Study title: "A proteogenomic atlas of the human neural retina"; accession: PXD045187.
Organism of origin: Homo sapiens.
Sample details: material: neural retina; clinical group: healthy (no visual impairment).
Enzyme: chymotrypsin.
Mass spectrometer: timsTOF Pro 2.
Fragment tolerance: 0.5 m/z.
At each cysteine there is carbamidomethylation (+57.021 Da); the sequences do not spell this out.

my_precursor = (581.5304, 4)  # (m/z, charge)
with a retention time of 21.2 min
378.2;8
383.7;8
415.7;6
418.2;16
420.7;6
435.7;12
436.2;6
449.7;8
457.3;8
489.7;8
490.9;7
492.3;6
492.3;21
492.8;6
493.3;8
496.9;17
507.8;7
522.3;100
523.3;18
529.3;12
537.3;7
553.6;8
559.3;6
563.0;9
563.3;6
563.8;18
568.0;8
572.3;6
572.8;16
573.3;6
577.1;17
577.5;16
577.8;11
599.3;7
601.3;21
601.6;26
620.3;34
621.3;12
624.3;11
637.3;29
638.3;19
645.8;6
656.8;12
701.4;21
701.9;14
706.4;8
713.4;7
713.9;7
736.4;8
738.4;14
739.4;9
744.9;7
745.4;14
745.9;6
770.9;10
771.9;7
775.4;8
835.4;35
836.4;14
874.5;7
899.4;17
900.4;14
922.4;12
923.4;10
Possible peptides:
1) YRDGKYDLDFKSPTDPSRY, 0.99
Mods: none; Calculated monoisotopic mass: 2322.0917 Da; Error: +0.4 ppm; Backbone bonds with an ion: 11 of 18; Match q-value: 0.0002; Residues the ladder does not order: Y1-G4, F10-K11, P16-Y19
Fragment matches:
- y4, 522.3
- y5, 637.3
- y6, 738.4
- y7, 835.4
- y8, 922.4
- y10²⁺, 599.3
- y11²⁺, 656.8
- y12²⁺, 713.4
- y13²⁺, 770.9
- b4, 492.3
- b5, 620.3
- b7²⁺, 449.7
- b9²⁺, 563.8
- b11²⁺, 701.4
- b12²⁺, 744.9
- b3-NH3 or y7²⁺, 418.2
- parent-H2O⁴⁺, 577.1
- y4 M+1, 523.3
- b5 M+1, 621.3
- y7 M+1, 836.4